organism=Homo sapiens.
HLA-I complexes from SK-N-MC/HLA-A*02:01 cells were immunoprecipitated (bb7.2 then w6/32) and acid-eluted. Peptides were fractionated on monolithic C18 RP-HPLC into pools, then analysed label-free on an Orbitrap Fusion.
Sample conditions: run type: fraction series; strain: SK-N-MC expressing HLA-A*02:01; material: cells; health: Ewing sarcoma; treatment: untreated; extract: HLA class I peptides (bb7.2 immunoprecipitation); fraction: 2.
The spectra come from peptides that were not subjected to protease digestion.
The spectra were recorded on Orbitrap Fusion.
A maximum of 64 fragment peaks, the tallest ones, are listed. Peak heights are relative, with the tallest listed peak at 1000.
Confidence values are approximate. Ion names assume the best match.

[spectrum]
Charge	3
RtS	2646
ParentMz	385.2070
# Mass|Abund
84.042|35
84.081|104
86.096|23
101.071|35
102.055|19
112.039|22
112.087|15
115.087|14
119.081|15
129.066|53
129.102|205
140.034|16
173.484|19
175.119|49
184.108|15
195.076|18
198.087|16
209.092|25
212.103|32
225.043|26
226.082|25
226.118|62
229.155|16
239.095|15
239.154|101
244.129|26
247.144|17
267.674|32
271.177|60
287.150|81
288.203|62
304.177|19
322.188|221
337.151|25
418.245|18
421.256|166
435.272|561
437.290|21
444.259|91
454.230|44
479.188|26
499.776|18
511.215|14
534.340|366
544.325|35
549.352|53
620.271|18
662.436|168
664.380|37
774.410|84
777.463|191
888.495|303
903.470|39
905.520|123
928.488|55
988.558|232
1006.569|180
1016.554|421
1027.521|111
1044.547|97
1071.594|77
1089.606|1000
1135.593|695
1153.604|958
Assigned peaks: 1153.604 = precursor, 435.272 = y3, 534.340 = y4, 888.495 = y7-NH3, 988.558 = y8-H2O, 777.463 = y6, 1006.569 = y8, 662.436 = y5, 905.520 = y7, 84.081 = K-NH3 immonium, 444.259 = y7-H2O^2, 288.203 = y2, 271.177 = y2-NH3, 101.071 = Q immonium, 267.674 = y4^2, 86.096 = L/I immonium, 620.271 = b5, 418.245 = y3-NH3, 112.087 = R-NH3 immonium
Possible peptides: {"M(ox)TQDKVFRL": "confident, 99%"}
Modified residues: oxidation on M1
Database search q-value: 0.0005
Protein match: Plexin-B2 (PLXNB2, O15031)
Protein positions: 456-464
Species: Homo sapiens
Neutral mass: 1152.599 Da